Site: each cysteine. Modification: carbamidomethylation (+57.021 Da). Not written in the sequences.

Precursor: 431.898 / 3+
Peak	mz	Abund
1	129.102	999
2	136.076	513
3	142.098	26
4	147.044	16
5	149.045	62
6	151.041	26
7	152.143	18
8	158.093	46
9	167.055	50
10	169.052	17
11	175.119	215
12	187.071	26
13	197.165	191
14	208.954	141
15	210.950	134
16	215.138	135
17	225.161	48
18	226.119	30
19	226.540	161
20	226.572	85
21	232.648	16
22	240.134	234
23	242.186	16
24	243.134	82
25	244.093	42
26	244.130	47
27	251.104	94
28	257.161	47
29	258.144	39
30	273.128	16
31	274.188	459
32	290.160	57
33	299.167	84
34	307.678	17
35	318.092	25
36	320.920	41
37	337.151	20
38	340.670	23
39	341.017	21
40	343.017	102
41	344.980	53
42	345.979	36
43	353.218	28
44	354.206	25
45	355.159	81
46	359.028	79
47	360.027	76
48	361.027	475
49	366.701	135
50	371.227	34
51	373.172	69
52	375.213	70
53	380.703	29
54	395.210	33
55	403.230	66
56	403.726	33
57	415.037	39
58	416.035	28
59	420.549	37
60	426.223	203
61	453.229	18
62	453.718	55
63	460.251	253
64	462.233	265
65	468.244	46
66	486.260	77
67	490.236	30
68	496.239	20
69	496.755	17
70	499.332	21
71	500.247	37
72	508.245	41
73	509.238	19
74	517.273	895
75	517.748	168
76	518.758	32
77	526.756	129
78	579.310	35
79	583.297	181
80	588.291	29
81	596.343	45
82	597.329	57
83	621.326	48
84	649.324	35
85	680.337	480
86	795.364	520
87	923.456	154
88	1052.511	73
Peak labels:
y1 +R 175.119
y2 +V 274.188
y3 +E 403.230
y4 +G 460.251
y5 +G 517.273
y6 +Y 680.337
y6++ 340.670
y7 +D 795.364
y8 +K 923.456
y8++ 462.233
y9 +E 1052.511
y9++ 526.756
y10++ +I 583.297
b2 +KI 242.186
b3 +E 371.227
b4 +K 499.332
b5++ +D 307.678
y1-NH3 158.093
y2-NH3 257.161
y5-NH3 500.247
y8-H2O++ 453.229
y8-NH3++ 453.718
y9-H2O++ 517.748
b2-NH3 225.161
b3-H2O 353.218
b3-NH3 354.206
b5-H2O 596.343
b5-NH3 597.329
b5-NH3++ 299.167
b6-NH3++ 380.703
prec-NH3+++ 426.223
int GE 187.071
int IE-CO 215.138
int EK-H2O 240.134
int IE 243.134
int GGE 244.093
int KD 244.130
int EK 258.144
int EKD-H2O 355.159
int EKD 373.172
imm(Y) 136.076
Best candidate: KIEKDYGGEVR
Chance of being right: 99%
Modified residues: none | Theoretical neutral mass: 1292.6725 Da | Neutral mass: 1292.672 Da | Stretches of unproven order: none

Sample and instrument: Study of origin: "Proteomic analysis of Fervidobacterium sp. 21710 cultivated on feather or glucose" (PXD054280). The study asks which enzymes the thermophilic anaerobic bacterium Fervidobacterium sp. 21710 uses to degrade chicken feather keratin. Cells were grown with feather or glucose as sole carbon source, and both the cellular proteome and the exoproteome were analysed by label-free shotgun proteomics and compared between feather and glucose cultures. Conditions of this sample: organism: Fervidobacterium sp; strain: DSM 21710; genome: CP126500. The enzyme used for digestion was trypsin. Source instrument: Orbitrap Exploris 480.